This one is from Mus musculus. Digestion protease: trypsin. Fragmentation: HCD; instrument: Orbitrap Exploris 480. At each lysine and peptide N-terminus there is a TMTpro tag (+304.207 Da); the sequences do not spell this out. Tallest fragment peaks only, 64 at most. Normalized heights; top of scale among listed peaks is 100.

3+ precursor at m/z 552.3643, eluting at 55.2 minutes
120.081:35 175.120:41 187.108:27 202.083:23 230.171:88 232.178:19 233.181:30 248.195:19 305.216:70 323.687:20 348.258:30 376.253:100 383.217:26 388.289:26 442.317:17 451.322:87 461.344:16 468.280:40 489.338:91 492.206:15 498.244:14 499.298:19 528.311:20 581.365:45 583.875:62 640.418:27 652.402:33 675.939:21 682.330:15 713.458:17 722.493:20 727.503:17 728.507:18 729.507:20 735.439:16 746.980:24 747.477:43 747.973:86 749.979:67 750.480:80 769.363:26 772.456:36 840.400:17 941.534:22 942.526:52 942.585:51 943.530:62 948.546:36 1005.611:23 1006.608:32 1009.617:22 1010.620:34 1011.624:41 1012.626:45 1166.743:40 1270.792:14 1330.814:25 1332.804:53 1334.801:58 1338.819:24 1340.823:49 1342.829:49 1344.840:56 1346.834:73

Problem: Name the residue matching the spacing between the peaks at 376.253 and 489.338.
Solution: The spacing comes out at 113.085. That corresponds to leucine or isoleucine (L/I), residue mass 113.084.

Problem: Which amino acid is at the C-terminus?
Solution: Lysine (K)

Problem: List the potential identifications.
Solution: ALPADKK, strong, 90%

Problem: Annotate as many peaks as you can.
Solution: 451.322: y1; 442.317: y2²⁺; 1166.743: y5; 583.875: y5²⁺; 640.418: y6²⁺; 376.253: b1; 489.338: b2; 772.456: b5; 348.258: a1; 461.344: a2; 305.216: whole tag

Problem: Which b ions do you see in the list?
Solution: b1, b2 and b5.